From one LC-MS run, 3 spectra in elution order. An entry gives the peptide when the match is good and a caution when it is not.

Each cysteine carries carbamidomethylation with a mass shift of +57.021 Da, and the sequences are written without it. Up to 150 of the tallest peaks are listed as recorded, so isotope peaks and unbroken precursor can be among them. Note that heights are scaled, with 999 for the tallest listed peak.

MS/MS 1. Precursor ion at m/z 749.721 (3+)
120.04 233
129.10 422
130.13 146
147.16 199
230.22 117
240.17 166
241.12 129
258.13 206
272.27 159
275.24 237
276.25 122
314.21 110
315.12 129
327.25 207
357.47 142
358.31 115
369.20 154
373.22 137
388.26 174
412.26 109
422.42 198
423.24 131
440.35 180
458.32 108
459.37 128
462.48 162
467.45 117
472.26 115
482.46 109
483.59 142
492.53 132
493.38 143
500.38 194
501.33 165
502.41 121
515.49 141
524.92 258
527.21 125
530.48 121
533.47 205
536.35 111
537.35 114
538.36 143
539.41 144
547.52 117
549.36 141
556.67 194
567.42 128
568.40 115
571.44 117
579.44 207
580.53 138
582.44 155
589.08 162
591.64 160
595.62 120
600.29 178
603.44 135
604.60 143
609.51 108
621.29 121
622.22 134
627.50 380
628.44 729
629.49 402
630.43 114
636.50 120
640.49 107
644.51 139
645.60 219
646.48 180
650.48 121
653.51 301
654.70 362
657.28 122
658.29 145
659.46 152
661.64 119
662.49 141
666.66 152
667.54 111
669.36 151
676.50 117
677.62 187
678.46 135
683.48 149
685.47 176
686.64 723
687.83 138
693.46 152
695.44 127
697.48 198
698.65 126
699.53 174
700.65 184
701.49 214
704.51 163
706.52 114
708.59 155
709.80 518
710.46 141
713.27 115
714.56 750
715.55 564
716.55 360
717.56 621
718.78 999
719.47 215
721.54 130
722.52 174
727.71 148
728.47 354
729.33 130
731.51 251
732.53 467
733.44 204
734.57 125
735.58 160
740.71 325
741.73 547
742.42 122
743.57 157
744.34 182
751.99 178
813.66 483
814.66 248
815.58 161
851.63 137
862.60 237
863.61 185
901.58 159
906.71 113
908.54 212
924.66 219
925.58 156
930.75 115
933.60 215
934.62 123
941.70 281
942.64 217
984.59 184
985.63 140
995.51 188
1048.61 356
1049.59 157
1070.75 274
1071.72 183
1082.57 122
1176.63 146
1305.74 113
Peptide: TRELQSM[Oxidation]ADQEQVSPAAIKK with an M+1 precursor (0.98)
Calculated mass: 2245.1372 Da
Peak labels: 147.16 = y1, 275.24 = y2, 459.37 = y4, 467.45 = b8++, 500.38 = b4, 530.48 = y5, 589.08 = b10++, 609.51 = y6-H2O, 627.50 = y6, 628.44 = b5, 653.51 = b11++, 697.48 = b6-H2O or y7-NH3, 714.56 = y7, 717.56 = b12++, 813.66 = y8, 814.66 = y8 M+1, 862.60 = b7, 924.66 = y9-NH3, 925.58 = y9-NH3 M+1, 930.75 = y17++, 933.60 = b8, 934.62 = b8 M+1, 941.70 = y9, 942.64 = y9 M+1, 1048.61 = b9, 1049.59 = b9 M+1, 1070.75 = y10, 1071.72 = y10 M+1, 1176.63 = b10, 1305.74 = b11

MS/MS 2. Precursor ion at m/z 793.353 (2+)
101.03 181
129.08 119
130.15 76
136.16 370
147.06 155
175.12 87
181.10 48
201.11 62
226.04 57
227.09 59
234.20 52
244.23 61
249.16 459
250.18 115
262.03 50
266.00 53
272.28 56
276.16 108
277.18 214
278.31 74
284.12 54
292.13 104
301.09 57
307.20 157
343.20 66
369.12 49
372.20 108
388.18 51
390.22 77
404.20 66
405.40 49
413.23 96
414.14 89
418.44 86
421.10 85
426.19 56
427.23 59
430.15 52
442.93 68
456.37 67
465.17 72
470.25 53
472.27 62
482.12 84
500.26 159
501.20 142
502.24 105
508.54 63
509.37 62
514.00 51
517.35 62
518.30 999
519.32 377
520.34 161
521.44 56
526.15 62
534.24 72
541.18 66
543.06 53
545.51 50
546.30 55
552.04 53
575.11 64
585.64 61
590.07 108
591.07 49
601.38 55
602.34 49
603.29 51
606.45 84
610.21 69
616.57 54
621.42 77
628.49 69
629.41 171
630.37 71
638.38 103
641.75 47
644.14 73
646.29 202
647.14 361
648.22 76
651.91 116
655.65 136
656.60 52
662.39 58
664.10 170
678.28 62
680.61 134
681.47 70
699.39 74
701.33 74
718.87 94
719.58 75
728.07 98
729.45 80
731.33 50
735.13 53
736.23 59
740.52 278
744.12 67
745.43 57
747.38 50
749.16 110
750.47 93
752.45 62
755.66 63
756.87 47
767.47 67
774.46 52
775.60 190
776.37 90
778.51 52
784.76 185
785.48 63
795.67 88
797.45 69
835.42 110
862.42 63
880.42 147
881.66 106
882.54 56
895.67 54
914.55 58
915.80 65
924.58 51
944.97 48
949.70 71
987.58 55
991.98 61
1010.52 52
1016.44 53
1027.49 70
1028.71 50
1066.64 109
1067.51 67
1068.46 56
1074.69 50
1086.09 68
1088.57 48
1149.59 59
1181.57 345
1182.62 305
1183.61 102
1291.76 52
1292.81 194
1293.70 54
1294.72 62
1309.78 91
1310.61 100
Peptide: IYQN[Deamidated]GESFQPNCK (0.99)
Calculated mass: 1584.6879 Da
Peak labels: 129.08 = y1-H2O, 136.16 = immonium Y, 147.06 = y1, 249.16 = a2, 277.18 = b2, 307.20 = y2, 388.18 = b3-NH3, 404.20 = y3-NH3, 421.10 = y3, 500.26 = y4-H2O, 518.30 = y4, 519.32 = y4 M+1, 646.29 = y5, 862.42 = y7-H2O, 880.42 = y7, 1066.64 = y9, 1067.51 = y9 M+1, 1181.57 = y10, 1182.62 = y10 M+1

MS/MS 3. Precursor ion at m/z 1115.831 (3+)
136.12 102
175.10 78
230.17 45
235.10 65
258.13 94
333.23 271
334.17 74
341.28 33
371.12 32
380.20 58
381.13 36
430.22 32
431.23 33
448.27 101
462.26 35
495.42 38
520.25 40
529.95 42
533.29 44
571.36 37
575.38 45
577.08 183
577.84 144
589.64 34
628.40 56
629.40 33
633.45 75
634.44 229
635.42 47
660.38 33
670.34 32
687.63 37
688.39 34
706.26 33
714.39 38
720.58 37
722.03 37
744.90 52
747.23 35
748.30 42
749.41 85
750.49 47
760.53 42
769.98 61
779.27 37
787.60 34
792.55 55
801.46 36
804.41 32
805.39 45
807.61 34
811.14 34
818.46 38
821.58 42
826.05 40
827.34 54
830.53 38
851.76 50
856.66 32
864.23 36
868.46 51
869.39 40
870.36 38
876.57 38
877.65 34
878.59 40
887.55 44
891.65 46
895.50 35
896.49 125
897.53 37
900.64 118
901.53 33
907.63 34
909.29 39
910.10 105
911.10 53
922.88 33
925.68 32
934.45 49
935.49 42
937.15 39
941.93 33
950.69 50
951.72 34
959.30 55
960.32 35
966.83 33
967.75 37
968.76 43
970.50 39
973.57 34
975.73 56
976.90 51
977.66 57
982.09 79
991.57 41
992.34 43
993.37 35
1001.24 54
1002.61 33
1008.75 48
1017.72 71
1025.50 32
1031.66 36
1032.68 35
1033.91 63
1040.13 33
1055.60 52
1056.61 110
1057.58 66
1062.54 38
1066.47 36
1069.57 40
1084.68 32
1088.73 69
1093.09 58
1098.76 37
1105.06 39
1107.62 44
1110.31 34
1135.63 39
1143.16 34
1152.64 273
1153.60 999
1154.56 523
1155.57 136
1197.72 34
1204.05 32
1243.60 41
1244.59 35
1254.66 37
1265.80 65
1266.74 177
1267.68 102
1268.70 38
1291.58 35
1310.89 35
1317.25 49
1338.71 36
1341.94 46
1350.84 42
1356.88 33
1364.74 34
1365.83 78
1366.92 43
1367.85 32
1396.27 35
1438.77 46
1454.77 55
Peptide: GM[Oxidation]QELGVHPDQETYTDYVIPCFDSVN[Deamidated]SAR (0.80)
Peak labels: 136.12 = immonium Y, 333.23 = b3 or y3, 448.27 = y4, 462.26 = b4, 575.38 = b5, 634.44 = y6, 635.42 = y6 M+1, 749.41 = y7, 750.49 = y7 M+1, 868.46 = b8, 896.49 = y8, 897.53 = y8 M+1, 900.64 = b16-H2O++, 1056.61 = y9, 1057.58 = y9 M+1, 1062.54 = b10-H2O, 1153.60 = y10, 1154.56 = y10 M+1, 1266.74 = y11, 1267.68 = y11 M+1, 1365.83 = y12, 1366.92 = y12 M+1, 1438.77 = b13

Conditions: The enzyme used for digestion was trypsin. What were the spectra measured on? Orbitrap Eclipse. Fragment tolerance: 0.5 m/z.